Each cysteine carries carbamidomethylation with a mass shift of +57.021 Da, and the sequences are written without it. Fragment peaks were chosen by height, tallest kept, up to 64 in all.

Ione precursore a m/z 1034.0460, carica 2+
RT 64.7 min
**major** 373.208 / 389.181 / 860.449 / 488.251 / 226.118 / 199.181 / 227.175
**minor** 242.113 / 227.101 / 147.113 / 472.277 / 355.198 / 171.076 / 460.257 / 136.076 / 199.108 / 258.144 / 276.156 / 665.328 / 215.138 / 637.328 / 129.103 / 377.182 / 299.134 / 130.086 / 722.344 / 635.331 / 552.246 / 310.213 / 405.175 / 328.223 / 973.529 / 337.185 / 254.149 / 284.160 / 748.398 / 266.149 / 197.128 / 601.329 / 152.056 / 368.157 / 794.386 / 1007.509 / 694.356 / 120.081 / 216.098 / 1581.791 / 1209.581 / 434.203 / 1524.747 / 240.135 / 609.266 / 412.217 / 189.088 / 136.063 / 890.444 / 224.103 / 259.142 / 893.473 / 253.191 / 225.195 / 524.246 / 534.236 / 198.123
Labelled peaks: 120.08 -> F immonium; 129.10 -> y1-H2O; 130.09 -> y1-NH3; 136.08 -> Y immonium; 147.11 -> y1; 171.08 -> int. TS-H2O; 189.09 -> int. TS; 197.13 -> int. VP; 198.12 -> int. PQ-CO; 199.11 -> int. PE-CO; 199.18 -> a2; 215.14 -> int. LT; 216.10 -> int. SAG; 224.10 -> int. GPS-H2O; 226.12 -> int. PQ; 227.10 -> int. PE; 227.18 -> b2; 242.11 -> int. GPS; 258.14 -> y2-H2O; 276.16 -> y2; 299.13 -> int. GPSG; 310.21 -> b3-H2O; 328.22 -> b3; 355.20 -> y3-H2O; 368.16 -> int. GYF; 373.21 -> y3; 389.18 -> int. PQY; 405.18 -> int. PSGY; 472.28 -> y4; 488.25 -> int. PQYV; 552.25 -> int. PSGYF; 665.33 -> int. PSGYFL; 860.45 -> y7; 973.53 -> y8; 1581.79 -> y14
Best match: LLTSAGPSGYFLPQYVPEK
Probability correct: 0.99
Not ruled out: nothing close
Mods: none
Molecular formula: C98H147N21O28
Theoretical neutral mass: 2066.0724 Da
Share of listed intensity explained: 79%
Cleavages seen: 9 of 18
Protein's organism: Planoprotostelium fungivorum

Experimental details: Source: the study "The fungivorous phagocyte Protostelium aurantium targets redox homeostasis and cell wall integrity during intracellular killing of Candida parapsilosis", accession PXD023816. The study covers Lodderomyces parapsilosis and Planoprotostelium fungivorum. Recorded for this sample: material: amoeba trophozoite cytoplasmic granules; medium: 2 mM phosphate buffer with Candida parapsilosis as food; extract: 2% acetic acid extract of membrane pellet, 10 kDa concentrated. The protease used was trypsin. The mass spectrometer used for acquisition was Q Exactive HF.